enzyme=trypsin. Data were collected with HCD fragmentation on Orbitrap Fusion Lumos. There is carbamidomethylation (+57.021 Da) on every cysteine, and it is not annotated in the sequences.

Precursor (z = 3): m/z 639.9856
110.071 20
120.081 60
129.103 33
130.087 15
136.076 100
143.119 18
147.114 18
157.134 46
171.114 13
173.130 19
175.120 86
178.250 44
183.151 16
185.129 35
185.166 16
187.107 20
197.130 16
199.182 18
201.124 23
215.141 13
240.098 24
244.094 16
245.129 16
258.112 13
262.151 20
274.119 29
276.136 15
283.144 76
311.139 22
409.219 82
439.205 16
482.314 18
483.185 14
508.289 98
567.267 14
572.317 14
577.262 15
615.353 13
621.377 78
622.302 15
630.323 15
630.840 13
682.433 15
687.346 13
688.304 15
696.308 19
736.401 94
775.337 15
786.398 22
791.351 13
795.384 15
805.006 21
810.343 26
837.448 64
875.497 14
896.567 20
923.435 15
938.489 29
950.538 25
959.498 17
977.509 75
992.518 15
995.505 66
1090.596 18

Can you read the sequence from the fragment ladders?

The neutral mass calculated from the precursor m/z 639.9856 and charge 3+ is 1916.935 Da.

y ions read from the C-terminal end; the starting point is water plus a proton (19.018):
y1 175.120: +156.102 = R
y2 262.151: +87.031 = S
y3 409.219: +147.068 = F
y4 508.289: +99.070 = V
y5 621.377: +113.088 = L/I
y6 736.401: +115.024 = D
y7 837.448: +101.047 = T
y8 938.489: +101.041 = T
y9 995.505: +57.016 = G
Delta (MH+ - last y): 922.44 = a gap, left open

b ladder from the N-terminus, baseline proton = 1.007:
b2 311.139: +310.132 = a gap that may be F + Y (this step gives no order)
b3 439.205: +128.066 = Q
b4 567.267: +128.062 = Q
b5 696.308: +129.041 = E
b6 810.343: +114.035 = N
b7 923.435: +113.092 = L/I

Putting the steps together: <gap 310.132>QQENLGTTDLVFSR. This is not a full sequence. I and L are not distinguished.

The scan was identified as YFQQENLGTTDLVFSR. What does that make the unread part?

310.132: YF, 310.132 by calculation
The peptide's calculated mass is 1916.927 Da.

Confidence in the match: 0.99
Assignments: 120.081 = imm F | 136.076 = imm Y | 143.119 = int. LG-CO | 171.114 = int. LG | 175.120 = y1 | 244.094 = int. EN | 245.129 = y2-NH3 | 262.151 = y2 | 276.136 = int. FQ | 283.144 = a2 | 311.139 = b2 | 409.219 = y3 | 439.205 = b3 | 508.289 = y4 | 567.267 = b4 | 621.377 = y5 | 696.308 = b5 | 736.401 = y6 | 810.343 = b6 | 837.448 = y7 | 923.435 = b7 | 938.489 = y8 | 977.509 = y9-H2O | 995.505 = y9 | 1090.596 = y10-H2O